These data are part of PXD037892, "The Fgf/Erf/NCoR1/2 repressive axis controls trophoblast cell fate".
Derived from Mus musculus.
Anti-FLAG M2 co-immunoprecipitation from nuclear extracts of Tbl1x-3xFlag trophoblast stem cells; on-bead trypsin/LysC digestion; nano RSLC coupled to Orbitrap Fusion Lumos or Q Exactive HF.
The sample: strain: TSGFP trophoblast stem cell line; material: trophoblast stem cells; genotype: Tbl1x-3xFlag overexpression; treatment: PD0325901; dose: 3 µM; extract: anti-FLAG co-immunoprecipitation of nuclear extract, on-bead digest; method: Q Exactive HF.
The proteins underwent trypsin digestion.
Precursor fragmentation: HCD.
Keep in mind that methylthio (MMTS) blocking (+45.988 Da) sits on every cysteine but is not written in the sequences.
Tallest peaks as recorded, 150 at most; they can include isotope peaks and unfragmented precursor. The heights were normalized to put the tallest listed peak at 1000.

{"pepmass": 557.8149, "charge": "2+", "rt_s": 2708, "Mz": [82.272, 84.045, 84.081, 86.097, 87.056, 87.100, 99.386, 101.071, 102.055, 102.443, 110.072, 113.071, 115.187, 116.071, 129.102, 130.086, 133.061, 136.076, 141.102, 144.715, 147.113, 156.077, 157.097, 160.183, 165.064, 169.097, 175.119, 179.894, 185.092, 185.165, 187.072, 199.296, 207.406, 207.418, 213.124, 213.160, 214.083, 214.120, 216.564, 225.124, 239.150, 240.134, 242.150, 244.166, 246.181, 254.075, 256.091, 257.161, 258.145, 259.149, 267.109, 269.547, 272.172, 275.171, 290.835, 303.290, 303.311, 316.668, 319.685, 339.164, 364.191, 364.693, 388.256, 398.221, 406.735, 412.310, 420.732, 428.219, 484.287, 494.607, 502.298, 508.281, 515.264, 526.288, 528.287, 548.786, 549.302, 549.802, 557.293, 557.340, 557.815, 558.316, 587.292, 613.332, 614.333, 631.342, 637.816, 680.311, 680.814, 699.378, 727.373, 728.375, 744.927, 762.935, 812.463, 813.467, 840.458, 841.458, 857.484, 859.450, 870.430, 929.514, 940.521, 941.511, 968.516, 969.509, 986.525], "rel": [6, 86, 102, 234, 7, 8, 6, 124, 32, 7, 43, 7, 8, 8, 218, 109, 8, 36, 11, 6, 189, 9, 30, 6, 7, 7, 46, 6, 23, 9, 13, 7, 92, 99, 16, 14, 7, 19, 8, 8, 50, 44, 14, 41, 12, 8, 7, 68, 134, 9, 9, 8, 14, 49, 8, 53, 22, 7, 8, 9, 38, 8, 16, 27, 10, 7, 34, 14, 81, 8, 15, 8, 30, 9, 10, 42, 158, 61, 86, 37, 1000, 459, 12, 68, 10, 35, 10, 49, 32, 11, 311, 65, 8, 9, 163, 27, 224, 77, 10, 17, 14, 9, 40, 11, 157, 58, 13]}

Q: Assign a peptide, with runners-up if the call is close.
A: VRLDENLQK - 99%

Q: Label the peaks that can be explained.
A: 147.113 y1; 275.171 y2; 388.256 y3; 502.298 y4; 631.342 y5; 859.450 y7; 508.281 y8++; 484.287 b4; 613.332 b5; 727.373 b6; 364.191 b6++; 840.458 b7; 420.732 b7++; 968.516 b8; 129.102 y1-H2O; 130.086 y1-NH3; 257.161 y2-H2O; 258.145 y2-NH3; 239.150 b2-NH3; 699.378 a6; 812.463 a7; 940.521 a8; 549.302 prec-NH3++; 557.815 prec++; 242.150 internal-LQ; 84.045 Imm-E-H2O; 84.081 Imm-K-NH3; 86.097 Imm-L/I; 87.056 Imm-N; 101.071 Imm-Q; 102.055 Imm-E; 87.100 Imm-L/I isotope; 259.149 y2-NH3 isotope; 364.693 b6++ isotope; 549.802 prec-NH3++ isotope; 558.316 prec++ isotope; 614.333 b5 isotope; 728.375 b6 isotope; 813.467 a7 isotope; 841.458 b7 isotope

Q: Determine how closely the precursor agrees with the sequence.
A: From the calculated m/z, 557.8144, an error of +0.9 ppm follows.

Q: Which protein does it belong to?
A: Cyclin-dependent kinase 12 (Cdk12, Q14AX6), residues 478 to 486.

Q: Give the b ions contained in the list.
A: b4, b5, b6, b7 and b8.

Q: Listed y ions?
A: y1, y2, y3, y4, y5, y7 and y8.